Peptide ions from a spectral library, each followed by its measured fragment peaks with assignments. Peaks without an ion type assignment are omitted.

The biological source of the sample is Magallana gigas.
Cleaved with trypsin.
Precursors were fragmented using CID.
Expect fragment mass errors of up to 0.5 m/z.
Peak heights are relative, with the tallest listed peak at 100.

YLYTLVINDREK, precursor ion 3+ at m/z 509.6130
249.18	11	a2
277.08	7	b2
544.58	6	y9^2+
626.11	100	y10^2+
Match confidence: very strong

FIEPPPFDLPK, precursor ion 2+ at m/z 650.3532
233.09	12	a2
244.30	4	y2
261.06	11	b2
357.25	4	y3
390.19	16	b3
407.36	18	y7^2+
455.92	27	y8^2+
511.31	12	y9-H2O^2+
520.38	15	y9^2+
641.01	16	p-H2O^2+
716.29	5	y6
717.10	3	y6 13C
813.58	7	y7
910.56	100	y8
911.56	9	y8 13C
943.35	4	b8
1039.54	25	y9
1056.37	5	b9
Match confidence: very strong

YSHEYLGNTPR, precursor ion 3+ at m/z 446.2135
255.28	18	y2-NH3
272.26	35	y2
340.89	12	b5^2+
373.29	29	y3
388.30	27	b3
397.36	67	b6^2+
425.92	27	b7^2+
469.37	29	y4-H2O
487.37	43	y4
544.40	100	y5
545.46	20	y5 13C
680.37	24	b5
793.40	40	b6
850.40	14	b7
Match confidence: very strong